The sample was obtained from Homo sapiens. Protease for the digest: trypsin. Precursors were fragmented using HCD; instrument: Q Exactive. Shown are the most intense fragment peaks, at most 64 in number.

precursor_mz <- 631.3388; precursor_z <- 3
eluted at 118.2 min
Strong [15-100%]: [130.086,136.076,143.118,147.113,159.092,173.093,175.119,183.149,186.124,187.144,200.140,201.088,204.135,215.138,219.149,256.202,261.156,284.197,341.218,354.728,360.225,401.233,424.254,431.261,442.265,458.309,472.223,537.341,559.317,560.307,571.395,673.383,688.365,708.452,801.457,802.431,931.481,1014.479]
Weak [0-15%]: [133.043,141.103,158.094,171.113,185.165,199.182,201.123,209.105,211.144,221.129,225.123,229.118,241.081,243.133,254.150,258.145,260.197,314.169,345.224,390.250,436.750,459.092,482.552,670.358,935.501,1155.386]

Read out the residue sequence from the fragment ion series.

The precursor at m/z 631.3388 with charge 3+ has a neutral mass of 1890.995 Da.

Here is the y series, read from the C-terminus and starting from water plus a proton (19.018):
y1 147.113: +128.095 = K
y2 204.135: +57.022 = G
y3 261.156: +57.021 = G
y4 360.225: +99.069 = V
y5 431.261: +71.036 = A
y6 560.307: +129.046 = E
y7 673.383: +113.076 = L/I
y8 802.431: +129.048 = E
y9 931.481: +129.050 = E
From the last y ion to the whole peptide (MH+): 960.52 = residues left unassigned

Reading the b ions from the N-terminus, with a proton (1.007) as the start:
b1 171.113: +170.106 = L/I with the terminal +57.02
b2 284.197: +113.084 = L/I
b3 341.218: +57.021 = G
b4 442.265: +101.047 = T

The complement of y 931.481 lies 519.26 from b 442.265: residues left unassigned

From these steps alone: [+57.0215]-LLGT{519.26}EELEAVGGK. L stands for leucine or isoleucine, which have the same mass.

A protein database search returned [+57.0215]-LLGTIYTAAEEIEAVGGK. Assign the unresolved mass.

IYTAA weighs 519.269, for the gap of 519.26.
Peptide mass: 1890.994 Da (calculated).

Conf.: 0.90
Identified fragments: 130.086 = y(1)-NH3; 136.076 = imm(Y); 143.118 = a(1); 147.113 = y(1); 171.113 = b(1); 173.093 = TA internal; 186.124 = y(2)-H2O; 187.144 = TI-CO internal; 201.088 = AE internal; 204.135 = y(2); 215.138 = TI internal; 225.123 = EI-H2O internal; 243.133 = EI internal; 256.202 = a(2); 261.156 = y(3); 284.197 = b(2); 314.169 = IEA internal; 341.218 = b(3); 360.225 = y(4); 424.254 = b(4)-H2O; 431.261 = y(5); 442.265 = b(4); 537.341 = b(5)-H2O; 560.307 = y(6); 673.383 = y(7); 801.457 = b(7)-H2O; 802.431 = y(8); 931.481 = y(9)